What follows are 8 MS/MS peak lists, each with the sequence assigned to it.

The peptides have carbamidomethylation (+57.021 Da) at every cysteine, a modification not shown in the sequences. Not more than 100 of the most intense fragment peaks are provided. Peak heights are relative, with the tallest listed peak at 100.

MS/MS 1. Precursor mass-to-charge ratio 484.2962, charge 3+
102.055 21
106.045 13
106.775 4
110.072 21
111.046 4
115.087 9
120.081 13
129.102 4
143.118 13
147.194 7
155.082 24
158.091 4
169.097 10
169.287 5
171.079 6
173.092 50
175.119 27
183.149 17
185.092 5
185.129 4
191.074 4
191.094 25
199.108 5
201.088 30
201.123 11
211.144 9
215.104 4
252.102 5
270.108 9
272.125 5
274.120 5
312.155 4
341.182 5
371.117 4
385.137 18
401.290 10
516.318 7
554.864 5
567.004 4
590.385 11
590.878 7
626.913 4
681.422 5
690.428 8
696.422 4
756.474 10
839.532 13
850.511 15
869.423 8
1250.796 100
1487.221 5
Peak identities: E immonium at 102.055 | y1-NH3 at 158.091 | a2 at 173.092 | y1 at 175.119 | internal PL-CO at 183.149 | internal AL at 185.129 | b2 at 201.088 | internal PL at 211.144 | b3 at 272.125 | y3 at 401.290 | y4 at 516.318 | y9++ at 554.864 | y10++ at 590.385 | y12-H2O++ at 681.422 | y12++ at 690.428 | y7 at 839.532 | y11 at 1250.796
Ranking:
  AEAALRPLLDLLR 99%

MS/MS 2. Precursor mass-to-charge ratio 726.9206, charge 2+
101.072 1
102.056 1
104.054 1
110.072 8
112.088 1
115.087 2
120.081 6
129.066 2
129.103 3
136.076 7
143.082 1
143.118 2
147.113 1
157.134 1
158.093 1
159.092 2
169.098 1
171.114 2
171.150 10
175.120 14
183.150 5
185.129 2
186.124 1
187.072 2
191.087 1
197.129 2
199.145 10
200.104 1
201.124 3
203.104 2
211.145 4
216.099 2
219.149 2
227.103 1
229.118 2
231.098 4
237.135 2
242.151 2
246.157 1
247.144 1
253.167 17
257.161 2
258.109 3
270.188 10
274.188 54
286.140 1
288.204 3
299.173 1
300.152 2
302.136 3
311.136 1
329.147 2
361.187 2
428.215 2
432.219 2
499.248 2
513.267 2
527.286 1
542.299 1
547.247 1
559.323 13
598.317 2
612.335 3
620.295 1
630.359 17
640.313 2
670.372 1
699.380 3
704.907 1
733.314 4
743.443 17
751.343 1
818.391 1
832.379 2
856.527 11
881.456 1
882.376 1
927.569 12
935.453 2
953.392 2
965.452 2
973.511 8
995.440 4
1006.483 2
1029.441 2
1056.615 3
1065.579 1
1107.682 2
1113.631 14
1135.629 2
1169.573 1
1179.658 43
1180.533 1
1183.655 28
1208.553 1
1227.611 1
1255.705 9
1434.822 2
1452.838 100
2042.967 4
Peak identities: R-NH3 immonium at 112.088 | y1-NH3 at 158.093 | W immonium at 159.092 | y1 at 175.120 | b2-NH3 at 253.167 | y2-NH3 at 257.161 | b2 at 270.188 | y2 at 274.188 | y11++ at 670.372 | y8 at 973.511 | b10 at 1179.658 | y10 at 1183.655 | prec at 1452.838
Ranking:
  IRPLPVTTWDVR 90%

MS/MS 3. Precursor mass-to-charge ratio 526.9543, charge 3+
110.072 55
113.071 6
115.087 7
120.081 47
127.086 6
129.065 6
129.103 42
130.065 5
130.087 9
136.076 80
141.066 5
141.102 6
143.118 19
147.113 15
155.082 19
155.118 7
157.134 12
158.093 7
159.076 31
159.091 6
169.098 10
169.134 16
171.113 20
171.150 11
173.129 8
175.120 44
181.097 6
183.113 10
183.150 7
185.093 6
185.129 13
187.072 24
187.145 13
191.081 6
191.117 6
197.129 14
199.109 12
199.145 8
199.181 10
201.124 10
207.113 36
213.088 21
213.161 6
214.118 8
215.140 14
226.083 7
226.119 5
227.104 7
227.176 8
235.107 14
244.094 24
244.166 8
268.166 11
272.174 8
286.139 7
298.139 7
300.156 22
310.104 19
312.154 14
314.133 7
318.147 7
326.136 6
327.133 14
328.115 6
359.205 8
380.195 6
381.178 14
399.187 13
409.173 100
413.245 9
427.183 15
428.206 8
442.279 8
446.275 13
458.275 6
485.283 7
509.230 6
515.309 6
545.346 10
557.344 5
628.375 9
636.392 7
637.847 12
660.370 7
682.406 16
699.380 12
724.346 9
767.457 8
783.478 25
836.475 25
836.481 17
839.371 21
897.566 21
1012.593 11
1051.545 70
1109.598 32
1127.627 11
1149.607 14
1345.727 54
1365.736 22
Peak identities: H immonium at 110.072 | y1-H2O at 129.103 | y1-NH3 at 130.087 | y1 at 147.113 | a2 at 159.076 | b2 at 187.072 | b3-H2O at 226.083 | b3 at 244.094 | y6 at 699.380 | y10 at 1109.598
Ranking:
  DAGLLPDVVHTSVQK 90%

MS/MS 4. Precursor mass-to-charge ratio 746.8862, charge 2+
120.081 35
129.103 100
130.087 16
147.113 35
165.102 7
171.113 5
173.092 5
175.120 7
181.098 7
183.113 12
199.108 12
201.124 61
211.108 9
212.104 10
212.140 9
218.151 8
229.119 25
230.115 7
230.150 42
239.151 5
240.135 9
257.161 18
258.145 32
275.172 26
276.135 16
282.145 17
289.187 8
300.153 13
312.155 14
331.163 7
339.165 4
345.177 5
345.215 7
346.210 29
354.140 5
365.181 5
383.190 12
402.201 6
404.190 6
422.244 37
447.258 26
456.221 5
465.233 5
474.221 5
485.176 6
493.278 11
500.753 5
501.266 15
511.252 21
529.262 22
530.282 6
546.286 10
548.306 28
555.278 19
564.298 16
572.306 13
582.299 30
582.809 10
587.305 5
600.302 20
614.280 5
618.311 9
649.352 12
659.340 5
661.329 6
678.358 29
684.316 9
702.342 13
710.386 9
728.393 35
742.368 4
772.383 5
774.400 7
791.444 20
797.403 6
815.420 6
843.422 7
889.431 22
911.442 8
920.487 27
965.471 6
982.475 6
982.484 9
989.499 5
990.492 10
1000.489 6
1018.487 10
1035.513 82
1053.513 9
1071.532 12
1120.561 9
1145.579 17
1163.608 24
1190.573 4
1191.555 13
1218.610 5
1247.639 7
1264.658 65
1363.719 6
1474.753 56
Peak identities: F immonium at 120.081 | y1-H2O at 129.103 | y1-NH3 at 130.087 | y1 at 147.113 | a2 at 201.124 | b2-H2O at 211.108 | internal TK-H2O at 212.140 | b2 at 229.119 | internal TK at 230.150 | y2-H2O at 257.161 | y2-NH3 at 258.145 | y2 at 275.172 | internal FQ at 276.135 | b3-H2O at 312.155 | internal TKD at 345.177 | y3 at 422.244 | b8++ at 465.233 | internal TKDE at 474.221 | y4 at 493.278 | b9++ at 500.753 | b5-H2O at 555.278 | y6-NH3 at 661.329 | y6 at 678.358 | b6-H2O at 684.316 | y7 at 791.444 | b7-H2O at 797.403 | b7 at 815.420 | b8-H2O at 911.442 | y8 at 920.487 | b9-H2O at 982.484 | b9 at 1000.489 | y9-NH3 at 1018.487 | y9 at 1035.513 | b10 at 1071.532 | y10 at 1163.608 | b11 at 1218.610 | y11-NH3 at 1247.639 | y11 at 1264.658 | y12 at 1363.719
Ranking:
  EVTKDEINAAFQK 99%

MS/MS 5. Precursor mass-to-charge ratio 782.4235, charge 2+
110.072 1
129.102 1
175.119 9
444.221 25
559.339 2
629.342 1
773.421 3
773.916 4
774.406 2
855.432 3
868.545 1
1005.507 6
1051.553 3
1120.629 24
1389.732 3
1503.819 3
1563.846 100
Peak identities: H immonium at 110.072 | a2 at 129.102 | y1 at 175.119 | y4 at 444.221 | b5 at 559.339 | b12-NH3++ at 629.342 | prec-H2O++ at 773.421 | prec-NH3++ at 773.916 | b8 at 868.545 | y9 at 1005.507 | b10 at 1120.629 | b13 at 1389.732 | prec at 1563.846
Ranking:
  VGVFRPLVHDGPDR 90%

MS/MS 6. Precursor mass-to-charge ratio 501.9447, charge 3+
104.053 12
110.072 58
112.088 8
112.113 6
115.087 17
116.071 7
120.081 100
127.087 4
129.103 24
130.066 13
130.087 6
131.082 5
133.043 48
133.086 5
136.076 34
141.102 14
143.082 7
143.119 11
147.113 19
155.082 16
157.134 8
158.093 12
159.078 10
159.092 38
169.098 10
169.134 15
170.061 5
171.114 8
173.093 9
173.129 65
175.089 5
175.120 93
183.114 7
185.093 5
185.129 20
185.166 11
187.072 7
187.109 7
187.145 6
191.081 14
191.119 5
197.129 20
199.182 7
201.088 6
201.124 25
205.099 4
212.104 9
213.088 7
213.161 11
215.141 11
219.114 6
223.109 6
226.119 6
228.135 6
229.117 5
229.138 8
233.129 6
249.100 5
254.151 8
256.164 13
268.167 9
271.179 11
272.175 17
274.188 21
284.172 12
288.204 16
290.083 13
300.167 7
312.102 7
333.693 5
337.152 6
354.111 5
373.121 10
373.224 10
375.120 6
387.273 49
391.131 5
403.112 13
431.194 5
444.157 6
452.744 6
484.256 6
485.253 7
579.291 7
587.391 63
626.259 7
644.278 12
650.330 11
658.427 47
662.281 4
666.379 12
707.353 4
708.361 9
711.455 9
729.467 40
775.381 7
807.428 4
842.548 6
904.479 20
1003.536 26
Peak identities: R-NH3 immonium at 112.088 | C(cam) immonium at 133.043 | y1-NH3 at 158.093 | a2 at 173.129 | y1 at 175.120 | b2-H2O at 183.114 | b2 at 201.124 | y2-NH3 at 271.179 | y2 at 288.204 | internal CET-H2O at 373.121 | y3 at 387.273 | internal CET at 391.131 | y5 at 587.391 | b6-H2O at 644.278 | y6 at 658.427 | b6 at 662.281 | y7-H2O at 711.455 | y7 at 729.467 | y8 at 842.548
Ranking:
  SLCETALAASLVLR 99%

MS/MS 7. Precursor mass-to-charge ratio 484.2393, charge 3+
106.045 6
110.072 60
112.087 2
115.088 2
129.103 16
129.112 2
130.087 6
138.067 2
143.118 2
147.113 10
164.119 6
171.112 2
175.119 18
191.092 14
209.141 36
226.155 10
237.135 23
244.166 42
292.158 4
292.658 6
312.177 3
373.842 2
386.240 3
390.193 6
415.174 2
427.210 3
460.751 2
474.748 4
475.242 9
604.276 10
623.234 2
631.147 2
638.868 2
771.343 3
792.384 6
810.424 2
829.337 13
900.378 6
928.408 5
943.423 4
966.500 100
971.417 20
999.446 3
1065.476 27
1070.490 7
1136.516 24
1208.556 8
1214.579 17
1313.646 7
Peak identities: H immonium at 110.072 | R-NH3 immonium at 112.087 | y1-H2O at 129.103 | R immonium at 129.112 | y1-NH3 at 130.087 | internal VA-CO at 143.118 | y1 at 147.113 | internal VA at 171.112 | a2 at 209.141 | y2-H2O at 226.155 | b2 at 237.135 | y2 at 244.166 | y4 at 386.240 | b11++ at 604.276 | b9 at 1065.476 | b10 at 1136.516 | y11 at 1214.579 | y12 at 1313.646
Ranking:
  HVAENRDQDAAPK 99%

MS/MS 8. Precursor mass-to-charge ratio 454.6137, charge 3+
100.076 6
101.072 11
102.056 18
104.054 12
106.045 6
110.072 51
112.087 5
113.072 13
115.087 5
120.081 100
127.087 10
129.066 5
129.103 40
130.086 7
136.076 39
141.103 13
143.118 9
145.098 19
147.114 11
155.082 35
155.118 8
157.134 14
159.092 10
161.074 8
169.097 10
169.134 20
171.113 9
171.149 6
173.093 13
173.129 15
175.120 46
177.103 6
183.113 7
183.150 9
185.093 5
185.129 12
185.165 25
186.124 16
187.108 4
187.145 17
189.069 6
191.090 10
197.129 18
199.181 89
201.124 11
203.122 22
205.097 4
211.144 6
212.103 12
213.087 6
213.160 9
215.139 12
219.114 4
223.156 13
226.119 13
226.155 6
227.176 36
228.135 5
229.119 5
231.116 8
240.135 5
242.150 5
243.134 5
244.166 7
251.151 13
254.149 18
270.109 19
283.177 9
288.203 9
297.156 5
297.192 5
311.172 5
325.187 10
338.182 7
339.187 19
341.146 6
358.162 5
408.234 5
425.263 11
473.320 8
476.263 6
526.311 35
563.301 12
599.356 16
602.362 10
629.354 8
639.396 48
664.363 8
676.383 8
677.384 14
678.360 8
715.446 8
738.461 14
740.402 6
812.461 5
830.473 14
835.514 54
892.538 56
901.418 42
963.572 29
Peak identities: H immonium at 110.072 | R-NH3 immonium at 112.087 | y1 at 175.120 | a2 at 199.181 | internal AGP at 226.119 | b2 at 227.176 | internal GPV at 254.149 | y2 at 288.203 | internal AGPV at 325.187 | y3-NH3 at 408.234 | y3 at 425.263 | y4 at 526.311 | y5 at 639.396 | y6 at 738.461 | y7 at 835.514 | y8 at 892.538 | y9 at 963.572
Ranking:
  LLATAGPVLTHLR 99%

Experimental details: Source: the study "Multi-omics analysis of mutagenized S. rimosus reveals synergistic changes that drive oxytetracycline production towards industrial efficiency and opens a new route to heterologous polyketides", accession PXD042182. This one is from Streptomyces rimosus subsp. rimosus. Protease used: trypsin. Instrument of acquisition: Q Exactive HF. Fragments with a clear isotope pattern were recalculated as singly charged ions.